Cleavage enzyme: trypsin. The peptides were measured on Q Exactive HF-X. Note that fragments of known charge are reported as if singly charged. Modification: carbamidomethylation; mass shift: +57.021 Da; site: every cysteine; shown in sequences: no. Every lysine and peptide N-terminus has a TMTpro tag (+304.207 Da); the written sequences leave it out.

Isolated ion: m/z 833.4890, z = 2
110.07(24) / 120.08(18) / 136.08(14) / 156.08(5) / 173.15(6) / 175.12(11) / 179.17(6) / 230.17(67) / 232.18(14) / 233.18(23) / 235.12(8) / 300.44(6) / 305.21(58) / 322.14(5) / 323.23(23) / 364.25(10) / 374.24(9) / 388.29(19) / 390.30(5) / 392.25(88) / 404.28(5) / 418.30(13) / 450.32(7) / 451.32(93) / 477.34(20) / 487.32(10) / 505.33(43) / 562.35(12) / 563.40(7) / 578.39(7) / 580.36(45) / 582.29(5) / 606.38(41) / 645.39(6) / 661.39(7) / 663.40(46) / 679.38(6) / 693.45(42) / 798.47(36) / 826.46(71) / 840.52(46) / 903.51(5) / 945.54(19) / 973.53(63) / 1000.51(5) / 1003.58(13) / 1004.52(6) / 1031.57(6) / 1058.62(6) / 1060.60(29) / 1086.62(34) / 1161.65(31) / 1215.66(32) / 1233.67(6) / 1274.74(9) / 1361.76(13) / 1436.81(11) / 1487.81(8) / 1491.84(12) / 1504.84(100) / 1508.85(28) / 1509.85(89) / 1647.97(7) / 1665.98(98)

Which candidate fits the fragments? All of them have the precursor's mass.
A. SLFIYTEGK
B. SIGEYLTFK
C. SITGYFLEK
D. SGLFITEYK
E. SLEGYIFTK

C, that is, SITGYFLEK.

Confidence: 0.99
Annotated peaks: 451.32 y1+, 580.36 y2+, 693.45 y3+, 840.52 y4+, 1003.58 y5+, 1060.60 y6+, 1161.65 y7+, 1274.74 y8+, 392.25 b1+, 505.33 b2+, 606.38 b3+, 663.40 b4+, 826.46 b5+, 973.53 b6+, 1086.62 b7+, 1215.66 b8+, 562.35 y2-H2O+, 487.32 b2-H2O+, 645.39 b4-H2O+, 364.25 a1+, 477.34 a2+, 578.39 a3+, 798.47 a5+, 945.54 a6+, 1058.62 a7+, 1665.98 parent+, 322.14 int. TGY, 120.08 imm F, 136.08 imm Y, 305.21 whole tag